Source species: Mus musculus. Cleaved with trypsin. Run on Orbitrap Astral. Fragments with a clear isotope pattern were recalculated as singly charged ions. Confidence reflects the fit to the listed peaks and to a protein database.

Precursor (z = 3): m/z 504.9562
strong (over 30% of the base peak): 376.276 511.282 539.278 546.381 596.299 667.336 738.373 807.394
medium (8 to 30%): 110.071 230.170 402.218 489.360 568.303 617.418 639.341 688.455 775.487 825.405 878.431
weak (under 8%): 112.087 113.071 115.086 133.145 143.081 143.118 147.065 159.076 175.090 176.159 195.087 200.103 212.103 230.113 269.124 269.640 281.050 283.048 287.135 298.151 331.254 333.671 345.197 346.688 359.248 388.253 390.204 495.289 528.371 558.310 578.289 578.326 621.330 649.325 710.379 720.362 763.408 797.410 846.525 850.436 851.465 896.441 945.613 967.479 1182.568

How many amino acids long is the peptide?
The peptide has 12 residues.

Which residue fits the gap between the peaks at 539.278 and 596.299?
The gap comes to 57.021. The residue that fits is glycine (G), residue mass 57.021.

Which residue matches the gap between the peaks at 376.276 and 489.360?
The residue matching the gap of 113.084 is leucine or isoleucine (L/I), residue mass 113.084.

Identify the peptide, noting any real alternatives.
1) [TMT6plex]-N[Deamidated]GHGAASAAGLK[TMT6plex] [99%]

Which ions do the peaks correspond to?
110.071: H immonium, 115.086: internal AA-CO, 143.081: internal AA, 159.076: internal AS, 195.087: internal GH, 200.103: internal GAA, 212.103: internal AAS-H2O, 230.113: internal AAS, 230.170: tag ion, 287.135: internal GAAS, 345.197: b_1, 359.248: y_1-NH3, 376.276: y_1, 402.218: b_2, 489.360: y_2, 511.282: a_3, 528.371: y_3-H2O, 539.278: b_3, 546.381: y_3, 568.303: a_4, 578.289: b_4-H2O, 596.299: b_4, 617.418: y_4, 639.341: a_5, 649.325: b_5-H2O, 667.336: b_5, 688.455: y_5, 710.379: a_6, 720.362: b_6-H2O, 738.373: b_6, 775.487: y_6, 797.410: a_7, 807.394: b_7-H2O, 825.405: b_7, 846.525: y_7, 878.431: b_8-H2O, 896.441: b_8, 967.479: b_9

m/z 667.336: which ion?
Peak at m/z 667.336, assigned b_5: the first 5 residues (NGHGA), charge 1+.

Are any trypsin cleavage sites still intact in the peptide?
Missed cleavages: none.